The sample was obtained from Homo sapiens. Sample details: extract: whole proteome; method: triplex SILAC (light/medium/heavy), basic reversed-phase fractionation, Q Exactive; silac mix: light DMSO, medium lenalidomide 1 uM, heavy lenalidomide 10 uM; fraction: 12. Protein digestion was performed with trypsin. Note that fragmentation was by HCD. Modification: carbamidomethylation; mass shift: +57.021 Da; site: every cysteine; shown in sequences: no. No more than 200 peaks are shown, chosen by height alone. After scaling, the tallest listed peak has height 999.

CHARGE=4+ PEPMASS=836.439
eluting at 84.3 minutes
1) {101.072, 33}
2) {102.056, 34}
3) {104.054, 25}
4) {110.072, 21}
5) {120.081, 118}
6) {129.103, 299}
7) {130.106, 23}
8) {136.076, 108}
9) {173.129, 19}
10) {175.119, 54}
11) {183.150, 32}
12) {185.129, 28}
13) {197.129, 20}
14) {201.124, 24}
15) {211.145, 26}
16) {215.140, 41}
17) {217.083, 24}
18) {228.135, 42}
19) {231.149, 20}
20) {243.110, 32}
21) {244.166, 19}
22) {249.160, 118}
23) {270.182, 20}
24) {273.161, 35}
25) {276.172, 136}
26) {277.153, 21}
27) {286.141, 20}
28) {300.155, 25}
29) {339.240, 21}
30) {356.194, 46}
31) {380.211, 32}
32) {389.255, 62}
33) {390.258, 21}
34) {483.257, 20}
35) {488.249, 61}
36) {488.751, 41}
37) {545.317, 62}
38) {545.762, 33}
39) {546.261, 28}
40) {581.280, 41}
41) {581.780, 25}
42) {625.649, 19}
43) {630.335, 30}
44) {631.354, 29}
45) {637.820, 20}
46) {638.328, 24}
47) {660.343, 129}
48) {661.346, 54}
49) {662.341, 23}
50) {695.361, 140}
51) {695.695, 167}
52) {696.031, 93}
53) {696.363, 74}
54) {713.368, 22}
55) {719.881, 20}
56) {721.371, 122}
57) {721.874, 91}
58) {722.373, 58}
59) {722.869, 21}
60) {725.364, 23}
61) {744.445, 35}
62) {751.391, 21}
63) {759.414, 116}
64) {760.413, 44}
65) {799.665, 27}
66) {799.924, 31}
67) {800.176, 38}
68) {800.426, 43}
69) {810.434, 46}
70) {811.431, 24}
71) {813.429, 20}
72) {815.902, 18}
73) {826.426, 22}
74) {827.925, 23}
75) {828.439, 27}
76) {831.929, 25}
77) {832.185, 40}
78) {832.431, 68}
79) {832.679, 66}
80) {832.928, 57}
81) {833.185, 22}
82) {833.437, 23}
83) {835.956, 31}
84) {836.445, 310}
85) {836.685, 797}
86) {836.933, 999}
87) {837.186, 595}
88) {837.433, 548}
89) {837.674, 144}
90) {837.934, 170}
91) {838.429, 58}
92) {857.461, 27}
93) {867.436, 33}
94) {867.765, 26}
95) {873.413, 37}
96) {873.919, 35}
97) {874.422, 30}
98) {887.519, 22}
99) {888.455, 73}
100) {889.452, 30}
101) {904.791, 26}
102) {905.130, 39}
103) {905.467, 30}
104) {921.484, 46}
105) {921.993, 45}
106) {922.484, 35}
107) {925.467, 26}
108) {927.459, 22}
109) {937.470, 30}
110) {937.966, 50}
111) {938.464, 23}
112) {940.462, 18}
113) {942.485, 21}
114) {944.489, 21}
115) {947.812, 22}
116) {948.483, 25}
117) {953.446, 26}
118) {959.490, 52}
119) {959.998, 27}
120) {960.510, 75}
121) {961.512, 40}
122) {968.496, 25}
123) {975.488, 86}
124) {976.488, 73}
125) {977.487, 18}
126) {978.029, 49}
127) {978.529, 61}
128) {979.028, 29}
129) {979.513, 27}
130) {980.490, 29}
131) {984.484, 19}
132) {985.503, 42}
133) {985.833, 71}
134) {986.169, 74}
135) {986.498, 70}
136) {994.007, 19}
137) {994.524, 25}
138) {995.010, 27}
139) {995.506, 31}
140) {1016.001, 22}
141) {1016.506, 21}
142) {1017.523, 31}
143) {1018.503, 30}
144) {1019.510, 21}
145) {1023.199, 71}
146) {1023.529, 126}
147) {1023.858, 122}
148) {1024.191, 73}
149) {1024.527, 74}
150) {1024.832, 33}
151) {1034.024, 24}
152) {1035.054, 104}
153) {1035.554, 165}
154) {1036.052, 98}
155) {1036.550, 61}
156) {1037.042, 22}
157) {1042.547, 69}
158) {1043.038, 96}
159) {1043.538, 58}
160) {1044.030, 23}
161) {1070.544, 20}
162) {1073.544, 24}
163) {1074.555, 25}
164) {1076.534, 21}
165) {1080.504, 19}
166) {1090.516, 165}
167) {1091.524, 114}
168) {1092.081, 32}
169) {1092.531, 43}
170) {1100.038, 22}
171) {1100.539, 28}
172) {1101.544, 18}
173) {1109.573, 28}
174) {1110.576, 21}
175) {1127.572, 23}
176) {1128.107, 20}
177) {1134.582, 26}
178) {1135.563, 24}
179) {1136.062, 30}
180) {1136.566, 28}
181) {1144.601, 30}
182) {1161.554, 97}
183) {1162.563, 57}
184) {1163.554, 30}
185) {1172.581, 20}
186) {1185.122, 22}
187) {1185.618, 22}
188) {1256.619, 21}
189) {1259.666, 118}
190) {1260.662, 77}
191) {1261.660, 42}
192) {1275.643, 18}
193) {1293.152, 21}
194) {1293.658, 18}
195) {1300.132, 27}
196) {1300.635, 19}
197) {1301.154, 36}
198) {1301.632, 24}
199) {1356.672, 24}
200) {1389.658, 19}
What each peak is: 175.119 -> y1 | 545.317 -> y4 | 273.161 -> y4++ | 660.343 -> y5 | 759.414 -> y6 | 380.211 -> y6++ | 888.455 -> y7 | 975.488 -> y8 | 488.249 -> y8++ | 1090.516 -> y9 | 545.762 -> y9++ | 1161.554 -> y10 | 581.280 -> y10++ | 637.820 -> y11++ | 751.391 -> y13++ | 815.902 -> y14++ | 873.413 -> y15++ | 937.470 -> y16++ | 994.007 -> y17++ | 1042.547 -> y18++ | 695.361 -> y18+++ | 1100.038 -> y19++ | 1135.563 -> y20++ | 1256.619 -> y22++ | 1300.132 -> y23++ | 1356.672 -> y24++ | 904.791 -> y24+++ | 985.503 -> y26+++ | 1023.199 -> y27+++ | 799.665 -> y28++++ | 276.172 -> b2 | 389.255 -> b3 | 631.354 -> b5 | 744.445 -> b6 | 960.510 -> b8 | 1259.666 -> b11 | 630.335 -> b11++ | 921.484 -> b16++ | 978.029 -> b17++ | 1035.054 -> b18++ | 1034.024 -> y18-NH3++ | 831.929 -> precursor-H2O++++ | 832.185 -> precursor-NH3++++ | 173.129 -> int. LS-CO | 183.150 -> int. PL-CO | 185.129 -> int. LA | 201.124 -> int. LS | 211.145 -> int. PL | 217.083 -> int. SE | 228.135 -> int. IN | 243.110 -> int. NQ | 300.155 -> int. LAD | 339.240 -> int. PLK | 356.194 -> int. INQ | 101.072 -> imm(Q) | 102.056 -> imm(E) | 120.081 -> imm(F) | 390.258 -> b3 iso1 | 488.751 -> y8++ iso1 | 546.261 -> y9++ iso1 | 581.780 -> y10++ iso1 | 661.346 -> y5 iso1 | 695.695 -> y18+++ iso1 | 696.031 -> y18+++ iso2 | 696.363 -> y18+++ iso3 | 760.413 -> y6 iso1 | 832.431 -> precursor-NH3++++ iso1 | 832.679 -> precursor-NH3++++ iso2 | 832.928 -> precursor-NH3++++ iso3 | 873.919 -> y15++ iso1 | 874.422 -> y15++ iso2 | 889.452 -> y7 iso1 | 905.130 -> y24+++ iso1 | 905.467 -> y24+++ iso2 | 921.993 -> b16++ iso1 | 937.966 -> y16++ iso1 | 938.464 -> y16++ iso2 | 961.512 -> b8 iso1 | 976.488 -> y8 iso1 | 977.487 -> y8 iso2 | 978.529 -> b17++ iso1 | 979.028 -> b17++ iso2 | 985.833 -> y26+++ iso1 | 986.169 -> y26+++ iso2 | 986.498 -> y26+++ iso3 | 1023.529 -> y27+++ iso1 | 1023.858 -> y27+++ iso2 | 1024.191 -> y27+++ iso3 | 1035.554 -> b18++ iso1 | 1036.052 -> b18++ iso2 | 1036.550 -> b18++ iso3 | 1091.524 -> y9 iso1 | 1092.531 -> y9 iso2 | 1100.539 -> y19++ iso1 | 1136.062 -> y20++ iso1 | 1136.566 -> y20++ iso2 | 1162.563 -> y10 iso1 | 1260.662 -> b11 iso1 | 1261.660 -> b11 iso2 | 1300.635 -> y23++ iso1
Call: FKINQLSELADPLKDELNLADSEVDNQKR
Assignment confidence: confident, 99%
Chemical formula: C144H236N40O51
Calculated monoisotopic mass: 3341.7103 Da
Organism: Homo sapiens
Precursor neutral mass: 3341.727 Da
Order taken from the database: N4-Q5, N26-K28